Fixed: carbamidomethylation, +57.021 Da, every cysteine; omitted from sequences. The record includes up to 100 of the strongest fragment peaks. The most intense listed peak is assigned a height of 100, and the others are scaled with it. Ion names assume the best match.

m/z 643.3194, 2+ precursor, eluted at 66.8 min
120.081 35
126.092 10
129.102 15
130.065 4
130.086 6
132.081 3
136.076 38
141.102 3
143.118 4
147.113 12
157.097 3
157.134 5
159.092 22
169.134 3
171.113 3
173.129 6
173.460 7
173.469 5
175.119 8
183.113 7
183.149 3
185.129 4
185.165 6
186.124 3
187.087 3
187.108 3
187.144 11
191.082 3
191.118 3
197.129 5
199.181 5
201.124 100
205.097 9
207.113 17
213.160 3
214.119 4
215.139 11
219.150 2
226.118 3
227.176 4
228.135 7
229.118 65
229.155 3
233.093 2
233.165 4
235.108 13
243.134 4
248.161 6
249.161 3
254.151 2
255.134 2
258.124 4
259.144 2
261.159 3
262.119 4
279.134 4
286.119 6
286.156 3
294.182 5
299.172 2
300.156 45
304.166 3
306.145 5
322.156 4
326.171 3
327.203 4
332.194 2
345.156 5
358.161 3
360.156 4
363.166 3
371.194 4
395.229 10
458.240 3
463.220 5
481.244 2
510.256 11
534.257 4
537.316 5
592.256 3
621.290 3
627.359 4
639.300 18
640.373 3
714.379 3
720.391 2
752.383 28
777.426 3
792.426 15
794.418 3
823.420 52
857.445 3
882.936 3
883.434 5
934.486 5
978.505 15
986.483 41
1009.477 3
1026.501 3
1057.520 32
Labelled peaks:
ion	m/z
y1 +K	147.113
y2 +T	248.161
y3 +F	395.229
y4 +D	510.256
y5 +E	639.300
y6 +I	752.383
y7 +A	823.420
y8 +Y	986.483
y9 +A	1057.520
b2 +DL	229.118
b3 +A	300.156
b4 +Y	463.220
b5 +A	534.257
y1-H2O	129.102
y1-NH3	130.086
y5-H2O	621.290
a2	201.124
int LA-CO	157.134
int LA	185.129
int AY-CO	207.113
int IE-CO	215.139
int AY	235.108
int IE	243.134
int AYA	306.145
int IED	358.161
immonium F	120.081
immonium Y	136.076
Proposed peptides:
1) DLAYAIEDFTK (prob. 0.99)
Modified residues: none
Explained intensity: 64%
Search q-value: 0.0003

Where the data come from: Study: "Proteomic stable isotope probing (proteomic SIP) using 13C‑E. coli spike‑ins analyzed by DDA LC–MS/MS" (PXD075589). Experimental condition: organism: mouse gut microbiome with Escherichia coli spike-in; material: feces peptides spiked with E. coli peptides; treatment: 13C-labeled E. coli peptide spike-in; dose: 2 atom% 13C. Digestion: trypsin. The mass spectrometer used was Orbitrap Fusion, with HCD as the fragmentation method.